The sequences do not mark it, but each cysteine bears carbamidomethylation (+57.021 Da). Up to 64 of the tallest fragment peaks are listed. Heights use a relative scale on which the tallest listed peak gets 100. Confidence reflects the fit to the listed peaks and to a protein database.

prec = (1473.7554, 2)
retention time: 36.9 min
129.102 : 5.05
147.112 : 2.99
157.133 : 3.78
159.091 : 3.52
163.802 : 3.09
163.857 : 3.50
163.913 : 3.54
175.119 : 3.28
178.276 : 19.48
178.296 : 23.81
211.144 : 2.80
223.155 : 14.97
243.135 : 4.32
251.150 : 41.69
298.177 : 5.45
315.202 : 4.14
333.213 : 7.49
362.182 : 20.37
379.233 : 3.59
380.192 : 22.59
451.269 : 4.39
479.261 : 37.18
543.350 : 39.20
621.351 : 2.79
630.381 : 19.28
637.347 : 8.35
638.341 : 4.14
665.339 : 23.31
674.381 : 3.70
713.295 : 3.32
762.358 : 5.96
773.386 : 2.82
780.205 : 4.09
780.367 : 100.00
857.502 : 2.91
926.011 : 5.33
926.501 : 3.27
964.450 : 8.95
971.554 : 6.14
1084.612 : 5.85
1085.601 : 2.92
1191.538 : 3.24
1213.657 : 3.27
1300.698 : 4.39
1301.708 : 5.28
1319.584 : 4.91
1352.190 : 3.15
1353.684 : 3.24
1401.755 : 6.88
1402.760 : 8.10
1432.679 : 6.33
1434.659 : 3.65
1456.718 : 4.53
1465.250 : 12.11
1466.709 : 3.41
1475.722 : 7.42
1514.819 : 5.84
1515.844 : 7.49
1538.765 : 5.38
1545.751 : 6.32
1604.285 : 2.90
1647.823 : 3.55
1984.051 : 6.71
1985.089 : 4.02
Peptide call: HLEVWDPSPEEIITSEINNLSPLSVK [confident, 99%]
Share of listed intensity explained: 74%
Bond coverage: 16 of 25
Protein: RING finger protein 17 (Rnf17, Q99MV7)
Protein's organism: Mus musculus
Residues whose order the peaks leave open: H1-L2, P7-S8, P9-E11, S15-I17, N19-L20, P22-L23, S24-V25
Peaks accounted for:
129.102 : 5.05 <y1-H2O>
147.112 : 2.99 <y1>
157.133 : 3.78 <?>
159.091 : 3.52 <immonium W>
163.802 : 3.09 <?>
163.857 : 3.50 <?>
163.913 : 3.54 <?>
175.119 : 3.28 <?>
178.276 : 19.48 <?>
178.296 : 23.81 <?>
211.144 : 2.80 <int PL>
223.155 : 14.97 <a2>
243.135 : 4.32 <int LE>
251.150 : 41.69 <b2>
298.177 : 5.45 <int LSP>
315.202 : 4.14 <y3-H2O>
333.213 : 7.49 <y3>
362.182 : 20.37 <b3-H2O>
379.233 : 3.59 <?>
380.192 : 22.59 <b3>
451.269 : 4.39 <a4>
479.261 : 37.18 <b4>
543.350 : 39.20 <y5>
621.351 : 2.79 <?>
630.381 : 19.28 <y6>
637.347 : 8.35 <a5>
638.341 : 4.14 <?>
665.339 : 23.31 <b5>
674.381 : 3.70 <?>
713.295 : 3.32 <?>
762.358 : 5.96 <b6-H2O>
773.386 : 2.82 <b13++>
780.205 : 4.09 <?>
780.367 : 100.00 <b6>
857.502 : 2.91 <y8>
926.011 : 5.33 <?>
926.501 : 3.27 <?>
964.450 : 8.95 <b8>
971.554 : 6.14 <y9>
1084.612 : 5.85 <?>
1085.601 : 2.92 <?>
1191.538 : 3.24 <?>
1213.657 : 3.27 <?>
1300.698 : 4.39 <y12>
1301.708 : 5.28 <y12 13C>
1319.584 : 4.91 <b11>
1352.190 : 3.15 <?>
1353.684 : 3.24 <?>
1401.755 : 6.88 <y13>
1402.760 : 8.10 <y13 13C>
1432.679 : 6.33 <b12>
1434.659 : 3.65 <?>
1456.718 : 4.53 <?>
1465.250 : 12.11 <parent-NH3++>
1466.709 : 3.41 <?>
1475.722 : 7.42 <?>
1514.819 : 5.84 <y14>
1515.844 : 7.49 <?>
1538.765 : 5.38 <?>
1545.751 : 6.32 <b13>
1604.285 : 2.90 <?>
1647.823 : 3.55 <?>
1984.051 : 6.71 <?>
1985.089 : 4.02 <?>

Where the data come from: Sample from Mus musculus. Conditions of this sample: material: chromatoid body from testis; genotype: Smg6 germ-cell conditional knockout (Ngn3-Cre); extract: DDX4 immunoprecipitation (chromatoid body isolation). The sample was digested using trypsin. The spectra come from LTQ Orbitrap Elite, and fragmentation was by HCD.